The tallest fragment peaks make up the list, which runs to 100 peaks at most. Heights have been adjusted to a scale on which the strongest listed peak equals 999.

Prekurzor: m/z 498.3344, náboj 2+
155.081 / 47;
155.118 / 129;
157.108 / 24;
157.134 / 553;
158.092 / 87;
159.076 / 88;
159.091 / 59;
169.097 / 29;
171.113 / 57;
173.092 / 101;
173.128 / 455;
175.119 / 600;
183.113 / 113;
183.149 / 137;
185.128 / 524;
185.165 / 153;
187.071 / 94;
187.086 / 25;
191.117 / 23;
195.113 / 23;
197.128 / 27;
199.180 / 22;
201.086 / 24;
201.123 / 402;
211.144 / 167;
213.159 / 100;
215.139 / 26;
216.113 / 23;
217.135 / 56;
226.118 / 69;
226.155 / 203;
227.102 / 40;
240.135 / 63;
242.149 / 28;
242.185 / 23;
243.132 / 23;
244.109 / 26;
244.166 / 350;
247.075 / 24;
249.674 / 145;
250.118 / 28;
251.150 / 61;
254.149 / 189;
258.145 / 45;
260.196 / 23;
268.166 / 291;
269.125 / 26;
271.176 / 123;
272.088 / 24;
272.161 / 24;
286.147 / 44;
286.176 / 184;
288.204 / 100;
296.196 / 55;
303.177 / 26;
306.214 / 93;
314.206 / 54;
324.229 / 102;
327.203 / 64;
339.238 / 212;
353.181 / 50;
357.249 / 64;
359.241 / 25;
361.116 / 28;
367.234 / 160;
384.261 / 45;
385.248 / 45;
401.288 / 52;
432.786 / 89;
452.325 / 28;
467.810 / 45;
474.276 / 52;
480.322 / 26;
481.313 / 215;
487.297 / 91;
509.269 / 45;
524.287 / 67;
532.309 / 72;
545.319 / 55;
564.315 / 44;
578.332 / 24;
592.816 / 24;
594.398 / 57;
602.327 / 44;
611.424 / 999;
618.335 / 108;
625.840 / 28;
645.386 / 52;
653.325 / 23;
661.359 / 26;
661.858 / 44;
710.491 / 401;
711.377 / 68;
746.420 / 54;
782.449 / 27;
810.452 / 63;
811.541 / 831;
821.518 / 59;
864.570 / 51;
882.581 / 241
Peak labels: 175.119 -> y_1 +R, 288.204 -> y_2 +L, 401.288 -> y_3 +L, 249.674 -> y_4^2+ +P, 611.424 -> y_5 +L, 306.214 -> y_5^2+, 710.491 -> y_6 +V, 811.541 -> y_7 +T, 882.581 -> y_8 +A, 185.128 -> b_2 +LA, 286.176 -> b_3 +T, 385.248 -> b_4 +V, 157.108 -> y_1-18, 158.092 -> y_1-17, 271.176 -> y_2-17, 384.261 -> y_3-17, 481.313 -> y_4-17, 594.398 -> y_5-17, 864.570 -> y_8-18, 432.786 -> y_8-18^2+, 268.166 -> b_3-18, 367.234 -> b_4-18, 480.322 -> b_5-18, 157.134 -> a_2, 357.249 -> a_4, 155.081 -> AT-18 internal, 173.092 -> AT internal, 173.128 -> TV-28 internal, 183.113 -> TV-18 internal, 183.149 -> LP-28 internal, 185.165 -> VL-28 internal, 201.123 -> TV internal, 211.144 -> LP internal, 213.159 -> VL internal, 254.149 -> ATV-18 internal, 272.161 -> ATV internal, 296.196 -> TVL-18 internal, 314.206 -> TVL internal, 324.229 -> LPL internal
Best candidate: LATVLPLLR, 0.99
Modified residues: none; Molecular formula: C47H86N12O11; Mass error: +0.3 ppm; Explained intensity: 71%; Bonds covered: 8 of 8; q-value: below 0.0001; Source protein: Mechanosensitive ion channel family protein (SPO1871, Q5LS97); Organism: Ruegeria pomeroyi; Order taken from the database: none

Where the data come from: Species in the dataset: Alteromonas macleodii and Ruegeria pomeroyi DSS-3. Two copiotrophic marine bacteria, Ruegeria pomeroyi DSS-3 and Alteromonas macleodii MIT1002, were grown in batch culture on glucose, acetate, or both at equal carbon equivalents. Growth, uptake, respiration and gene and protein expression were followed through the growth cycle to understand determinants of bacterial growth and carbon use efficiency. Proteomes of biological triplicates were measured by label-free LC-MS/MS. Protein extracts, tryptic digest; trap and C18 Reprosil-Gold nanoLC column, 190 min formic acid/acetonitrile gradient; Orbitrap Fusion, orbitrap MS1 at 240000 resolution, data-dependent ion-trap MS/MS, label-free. Experimental condition: strain: DSS-3; material: cells; medium: glucose + acetate. Protease used: trypsin. Acquisition was done on Orbitrap Fusion.